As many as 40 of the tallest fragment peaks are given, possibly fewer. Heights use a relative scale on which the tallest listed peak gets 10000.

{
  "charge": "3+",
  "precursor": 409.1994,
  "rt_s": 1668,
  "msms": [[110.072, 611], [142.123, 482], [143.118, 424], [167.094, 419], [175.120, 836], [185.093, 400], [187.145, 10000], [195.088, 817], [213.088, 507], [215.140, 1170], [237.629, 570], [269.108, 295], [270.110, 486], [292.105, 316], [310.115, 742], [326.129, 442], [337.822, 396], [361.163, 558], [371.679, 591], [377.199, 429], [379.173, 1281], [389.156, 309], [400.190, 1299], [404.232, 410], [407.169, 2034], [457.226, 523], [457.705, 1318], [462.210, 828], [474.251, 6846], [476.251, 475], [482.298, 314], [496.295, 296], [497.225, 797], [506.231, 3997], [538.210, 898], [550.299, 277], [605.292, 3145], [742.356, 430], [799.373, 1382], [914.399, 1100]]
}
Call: TLPDGHMPAMR - 99%
Mods: none
Calculated monoisotopic mass: 1224.5743 Da
Precursor mass error: +1.6 ppm
Cleavages seen: 8 of 10
Taxon: Homo sapiens
Neutral mass: 1224.576 Da
Matched peaks: 110.072 immonium H, 167.094 internal GH-CO, 175.120 y1+, 185.093 internal PD-CO, 187.145 a2+, 195.088 internal GH, 213.088 internal PD, 215.140 b2+, 237.629 y4++, 269.108 internal HM, 270.110 internal PDG, 310.115 internal DGH, 326.129 internal GHM, 337.822 y9+++, 371.679 y6++, 377.199 y3+, 400.190 y7++, 407.169 internal PDGH, 457.226 y4-NH3+, 457.705 y8++, 474.251 y4+, 497.225 y9-H2O++, 506.231 y9++, 538.210 internal PDGHM, 605.292 y5+, 742.356 y6+, 799.373 y7+, 914.399 y8+

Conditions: Derived from Homo sapiens. Fragmentation used: HCD.